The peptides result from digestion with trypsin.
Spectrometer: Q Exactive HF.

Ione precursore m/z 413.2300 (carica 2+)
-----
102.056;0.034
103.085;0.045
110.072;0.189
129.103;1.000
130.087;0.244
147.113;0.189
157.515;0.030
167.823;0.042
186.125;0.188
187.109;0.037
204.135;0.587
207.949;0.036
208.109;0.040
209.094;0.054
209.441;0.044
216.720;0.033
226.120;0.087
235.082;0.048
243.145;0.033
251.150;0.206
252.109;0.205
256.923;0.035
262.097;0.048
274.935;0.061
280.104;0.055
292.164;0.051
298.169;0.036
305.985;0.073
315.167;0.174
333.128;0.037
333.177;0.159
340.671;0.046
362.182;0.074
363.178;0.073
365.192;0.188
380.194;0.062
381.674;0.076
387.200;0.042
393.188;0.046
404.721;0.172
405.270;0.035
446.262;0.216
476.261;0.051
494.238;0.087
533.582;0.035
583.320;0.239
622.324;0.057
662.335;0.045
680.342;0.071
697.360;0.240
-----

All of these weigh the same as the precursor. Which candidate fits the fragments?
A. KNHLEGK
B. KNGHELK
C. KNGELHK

A - KNHLEGK. Matched fragment ions of the b and y series: 9 for A, 5 for B and 5 for C.

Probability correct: 0.90
Fragment annotation:
102.056 → immonium E
110.072 → immonium H
129.103 → y1-H2O
130.087 → y1-NH3
147.113 → y1
186.125 → y2-H2O
187.109 → y2-NH3
204.135 → y2
226.120 → b2-NH3
243.145 → b2
251.150 → internal HL
252.109 → internal NH
292.164 → y5^2
315.167 → y3-H2O
333.177 → y3
340.671 → y6-NH3^2
362.182 → internal HLE-H2O
363.178 → b3-NH3
365.192 → internal NHL
380.194 → internal HLE
404.721 → precursor-NH3^2
446.262 → y4
476.261 → b4-NH3
494.238 → internal NHLE
583.320 → y5
622.324 → b5
662.335 → b6-NH3
680.342 → y6-NH3
697.360 → y6